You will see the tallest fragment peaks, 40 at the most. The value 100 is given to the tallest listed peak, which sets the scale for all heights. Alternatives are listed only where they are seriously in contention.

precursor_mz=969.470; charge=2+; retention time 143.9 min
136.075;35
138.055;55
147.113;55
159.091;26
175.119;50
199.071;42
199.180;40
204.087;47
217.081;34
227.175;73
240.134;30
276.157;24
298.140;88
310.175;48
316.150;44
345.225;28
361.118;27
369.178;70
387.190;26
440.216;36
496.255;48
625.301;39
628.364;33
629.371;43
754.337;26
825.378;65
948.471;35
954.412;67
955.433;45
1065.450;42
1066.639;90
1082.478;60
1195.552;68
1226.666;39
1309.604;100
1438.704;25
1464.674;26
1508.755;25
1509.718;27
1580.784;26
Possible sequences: {"ESVAAK(carb)NLQEAEEWYK": "confident"}
Modifications: carbamylation on K6
Taxon: Homo sapiens
Observed mass: 1936.925 Da
Order not fixed by the main ion series: E1-S2, A5-K6
Peaks accounted for: 147.113 = y1 +K; 310.175 = y2 +Y; 496.255 = y3 +W; 625.301 = y4 +E; 754.337 = y5 +E; 825.378 = y6 +A; 954.412 = y7 +E; 1082.478 = y8 +Q; 1195.552 = y9 +L; 1309.604 = y10 +N; 217.081 = b2 +ES; 316.150 = b3 +V; 387.190 = b4 +A; 1065.450 = y8-NH3; 199.071 = b2-H2O; 298.140 = b3-H2O; 369.178 = b4-H2O; 440.216 = b5-H2O; 136.075 = Y immonium; 159.091 = W immonium

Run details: Source species: Homo sapiens. Conditions of this sample: material: saphenous vein tissue; clinical group: normal saphenous vein; extract: 4 M guanidine hydrochloride extract. Fragmented by HCD.